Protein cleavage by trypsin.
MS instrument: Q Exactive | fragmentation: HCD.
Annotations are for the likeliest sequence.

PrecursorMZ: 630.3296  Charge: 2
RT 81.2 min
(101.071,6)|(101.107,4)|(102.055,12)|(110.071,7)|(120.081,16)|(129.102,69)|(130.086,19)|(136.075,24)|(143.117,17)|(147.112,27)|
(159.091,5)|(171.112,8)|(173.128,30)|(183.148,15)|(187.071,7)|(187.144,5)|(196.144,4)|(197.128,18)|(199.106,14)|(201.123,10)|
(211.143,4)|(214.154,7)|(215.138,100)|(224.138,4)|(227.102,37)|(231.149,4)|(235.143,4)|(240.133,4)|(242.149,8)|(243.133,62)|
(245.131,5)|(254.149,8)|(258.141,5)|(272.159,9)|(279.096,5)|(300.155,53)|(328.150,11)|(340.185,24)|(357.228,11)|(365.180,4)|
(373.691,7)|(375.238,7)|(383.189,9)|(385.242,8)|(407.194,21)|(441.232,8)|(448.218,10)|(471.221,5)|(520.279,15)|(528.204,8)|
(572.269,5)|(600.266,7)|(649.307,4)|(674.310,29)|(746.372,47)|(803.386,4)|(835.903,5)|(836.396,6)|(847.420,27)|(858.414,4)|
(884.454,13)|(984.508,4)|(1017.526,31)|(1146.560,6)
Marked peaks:
147.112 → y1
407.194 → y3
520.279 → y4
746.372 → y6
373.691 → y6^2
847.420 → y7
1017.526 → y9
1146.560 → y10
243.133 → b2
300.155 → b3
984.508 → b9
129.102 → y1-H2O
130.086 → y1-NH3
258.141 → y2-H2O
365.180 → y6-NH3^2
215.138 → a2
272.159 → a3
143.117 → internal GI-CO
171.112 → internal GI
187.071 → internal EG
199.106 → internal TP
227.102 → internal PE
245.131 → internal IM
328.150 → internal TPE
340.185 → internal PEI
441.232 → internal ITPE
600.266 → internal PEIME
101.107 → imm K
102.055 → imm E
Candidate sequences:
1) IEGITPEIMEK (confidence 99%)
Monoisotopic mass: 1258.6479 Da | Mass error: -2.6 ppm | Intensity explained: 68% | Order not shown by the fragments: P6-E7